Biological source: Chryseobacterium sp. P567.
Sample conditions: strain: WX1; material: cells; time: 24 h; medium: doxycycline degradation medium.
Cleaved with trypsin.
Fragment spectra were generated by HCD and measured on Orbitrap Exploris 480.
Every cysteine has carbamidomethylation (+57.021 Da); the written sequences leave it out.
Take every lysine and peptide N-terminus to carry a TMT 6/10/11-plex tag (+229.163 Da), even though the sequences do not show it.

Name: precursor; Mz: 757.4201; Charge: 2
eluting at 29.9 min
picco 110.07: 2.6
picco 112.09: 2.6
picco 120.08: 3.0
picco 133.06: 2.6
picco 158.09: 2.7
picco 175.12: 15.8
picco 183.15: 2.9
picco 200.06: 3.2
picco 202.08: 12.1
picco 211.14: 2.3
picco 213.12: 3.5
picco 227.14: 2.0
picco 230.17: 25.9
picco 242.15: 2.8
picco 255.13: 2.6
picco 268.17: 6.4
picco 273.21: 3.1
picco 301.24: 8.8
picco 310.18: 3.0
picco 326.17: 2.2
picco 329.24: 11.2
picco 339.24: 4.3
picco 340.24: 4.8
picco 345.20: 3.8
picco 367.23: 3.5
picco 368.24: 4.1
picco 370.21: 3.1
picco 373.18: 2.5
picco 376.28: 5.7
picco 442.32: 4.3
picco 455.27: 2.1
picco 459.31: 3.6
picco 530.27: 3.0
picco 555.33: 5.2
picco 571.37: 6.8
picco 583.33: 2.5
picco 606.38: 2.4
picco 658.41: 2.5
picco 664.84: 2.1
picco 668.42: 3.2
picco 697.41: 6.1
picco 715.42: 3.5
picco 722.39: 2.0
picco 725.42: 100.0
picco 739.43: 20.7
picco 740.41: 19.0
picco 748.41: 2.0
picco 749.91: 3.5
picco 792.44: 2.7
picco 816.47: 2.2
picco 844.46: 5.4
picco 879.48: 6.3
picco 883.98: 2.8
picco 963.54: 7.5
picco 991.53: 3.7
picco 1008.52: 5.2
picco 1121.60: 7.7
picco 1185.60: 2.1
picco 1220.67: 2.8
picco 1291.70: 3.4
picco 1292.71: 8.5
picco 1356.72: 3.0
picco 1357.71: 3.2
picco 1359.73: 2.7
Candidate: VLESGEFM(ox)K
Assignment confidence: 0.99
Molecular formula: C62[13C]8H114N12[15N]2O20S
Precursor mass error: -0.5 ppm
Share of listed intensity explained: 54%
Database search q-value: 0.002
Residues whose order the peaks leave open: S4-G5
Fragment matches:
- 376.28: y1
- 1185.60: y8
- 329.24: b1
- 442.32: b2
- 571.37: b3
- 715.42: b5
- 844.46: b6
- 991.53: b7
- 459.31: y2-CH4SO
- 606.38: y3-CH4SO
- 792.44: y5-CH4SO
- 879.48: y6-CH4SO
- 1008.52: y7-CH4SO
- 1121.60: y8-CH4SO
- 697.41: b5-H2O
- 301.24: a1
- 816.47: a6
- 963.54: a7
- 725.42: parent-CH4SO++
- 748.41: parent-H2O++
- 120.08: imm(F)
- 230.17: whole tag